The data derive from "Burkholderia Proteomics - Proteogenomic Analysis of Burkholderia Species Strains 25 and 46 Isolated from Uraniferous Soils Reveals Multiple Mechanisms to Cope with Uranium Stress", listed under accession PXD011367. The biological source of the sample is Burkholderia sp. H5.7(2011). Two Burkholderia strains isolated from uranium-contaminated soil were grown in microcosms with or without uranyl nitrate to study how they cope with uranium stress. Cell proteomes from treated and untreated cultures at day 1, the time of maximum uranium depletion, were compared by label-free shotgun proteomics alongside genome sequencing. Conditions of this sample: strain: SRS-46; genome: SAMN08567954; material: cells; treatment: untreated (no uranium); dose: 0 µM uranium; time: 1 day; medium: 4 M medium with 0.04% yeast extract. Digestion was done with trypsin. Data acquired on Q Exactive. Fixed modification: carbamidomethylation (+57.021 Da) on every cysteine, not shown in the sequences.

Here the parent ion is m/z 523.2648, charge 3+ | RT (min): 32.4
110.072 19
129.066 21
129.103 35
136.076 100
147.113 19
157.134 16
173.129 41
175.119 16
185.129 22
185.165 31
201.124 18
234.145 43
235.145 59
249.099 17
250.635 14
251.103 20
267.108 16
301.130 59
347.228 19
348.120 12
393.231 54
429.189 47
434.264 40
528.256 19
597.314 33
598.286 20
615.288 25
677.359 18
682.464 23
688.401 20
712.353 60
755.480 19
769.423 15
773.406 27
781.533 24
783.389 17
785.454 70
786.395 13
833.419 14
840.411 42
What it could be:
1. YHQVSLGADYSLSK	99%
Mods: none | Monoisotopic mass: 1566.7678 Da | Precursor mass error: +3.0 ppm | Share of listed intensity explained: 54% | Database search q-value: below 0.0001 | Neutral mass: 1566.773 Da
Peak assignments:
110.072 → Imm-H
129.066 → GA internal
129.103 → y1-H2O
136.076 → Imm-Y
147.113 → y1
173.129 → SL-CO internal
201.124 → SL internal
234.145 → y2
251.103 → YS internal
301.130 → b2
347.228 → y3
429.189 → b3
434.264 → y4
528.256 → b4
615.288 → b5
712.353 → y6
783.389 → y7
840.411 → y8